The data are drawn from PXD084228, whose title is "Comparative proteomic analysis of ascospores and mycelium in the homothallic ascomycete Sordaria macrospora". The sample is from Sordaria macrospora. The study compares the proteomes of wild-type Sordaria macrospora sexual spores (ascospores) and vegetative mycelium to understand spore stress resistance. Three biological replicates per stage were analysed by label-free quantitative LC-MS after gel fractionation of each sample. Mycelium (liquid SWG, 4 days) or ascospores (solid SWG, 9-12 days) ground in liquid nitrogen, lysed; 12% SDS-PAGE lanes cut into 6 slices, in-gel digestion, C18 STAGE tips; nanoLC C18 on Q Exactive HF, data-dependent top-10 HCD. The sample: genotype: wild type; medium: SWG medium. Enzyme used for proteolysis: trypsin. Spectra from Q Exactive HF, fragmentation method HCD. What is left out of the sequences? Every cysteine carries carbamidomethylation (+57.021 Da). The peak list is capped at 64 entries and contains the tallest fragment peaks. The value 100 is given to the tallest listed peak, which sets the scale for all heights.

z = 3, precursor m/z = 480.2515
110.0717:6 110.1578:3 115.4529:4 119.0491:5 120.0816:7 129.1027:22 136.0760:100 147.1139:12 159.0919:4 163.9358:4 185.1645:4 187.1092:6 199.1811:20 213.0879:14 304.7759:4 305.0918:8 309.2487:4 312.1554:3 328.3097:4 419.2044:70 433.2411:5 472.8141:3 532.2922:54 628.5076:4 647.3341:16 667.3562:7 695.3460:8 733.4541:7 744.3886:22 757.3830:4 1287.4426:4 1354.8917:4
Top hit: RFDIYPDVSQAK (0.99)
Modifications: none
Chemical formula: C65H99N17O20
Precursor mass error: +5.2 ppm
Intensity explained: 78%
Backbone bonds with an ion: 6 of 11
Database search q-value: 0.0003
Species: Sordaria macrospora
Observed mass: 1437.733 Da
Explained peaks: 120.08 -> F immonium; 129.10 -> y1-H2O+; 136.08 -> Y immonium; 147.11 -> y1+; 187.11 -> int(VS); 213.09 -> int(PD); 312.16 -> int(PDV); 419.20 -> b3+; 433.24 -> y4+; 532.29 -> b4+; 647.33 -> y6+; 667.36 -> a5+; 695.35 -> b5+; 744.39 -> y7+